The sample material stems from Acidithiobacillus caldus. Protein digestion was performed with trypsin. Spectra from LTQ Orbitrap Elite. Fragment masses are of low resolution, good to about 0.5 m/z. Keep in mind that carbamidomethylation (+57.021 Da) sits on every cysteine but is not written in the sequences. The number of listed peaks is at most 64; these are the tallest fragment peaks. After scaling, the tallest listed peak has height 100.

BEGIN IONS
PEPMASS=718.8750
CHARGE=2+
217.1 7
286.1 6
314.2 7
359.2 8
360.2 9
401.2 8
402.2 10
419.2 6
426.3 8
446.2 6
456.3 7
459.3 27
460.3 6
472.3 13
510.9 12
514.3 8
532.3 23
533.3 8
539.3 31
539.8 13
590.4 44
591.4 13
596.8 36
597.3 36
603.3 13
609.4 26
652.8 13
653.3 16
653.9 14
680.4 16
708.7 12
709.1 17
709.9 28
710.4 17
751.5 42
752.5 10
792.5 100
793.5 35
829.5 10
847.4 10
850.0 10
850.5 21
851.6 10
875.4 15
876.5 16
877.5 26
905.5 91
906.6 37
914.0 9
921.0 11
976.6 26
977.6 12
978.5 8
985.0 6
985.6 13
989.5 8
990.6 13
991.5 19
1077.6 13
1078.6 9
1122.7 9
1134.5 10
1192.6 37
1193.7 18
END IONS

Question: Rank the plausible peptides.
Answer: MIDTALAMMGVKR - 0.99

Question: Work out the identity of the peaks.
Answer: 402.2 y3 | 459.3 y4 | 590.4 y5 | 792.5 y7 | 905.5 y8 | 976.6 y9 | 1077.6 y10 | 539.3 y10++ | 1192.6 y11 | 596.8 y11++ | 653.3 y12++ | 360.2 b3 | 532.3 b5 | 847.4 b8 | 1134.5 b11 | 286.1 y2-NH3 | 514.3 b5-H2O | 829.5 b8-H2O | 217.1 a2 | 709.9 precursor-H2O++ | 460.3 y4 isotope | 533.3 b5 isotope | 591.4 y5 isotope | 793.5 y7 isotope | 906.6 y8 isotope | 977.6 y9 isotope | 1078.6 y10 isotope | 1193.7 y11 isotope

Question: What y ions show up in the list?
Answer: y3, y4, y5, y7, y8, y9, y10, y11 and y12.

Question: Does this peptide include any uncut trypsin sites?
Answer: Number missed: 1, directly after K12.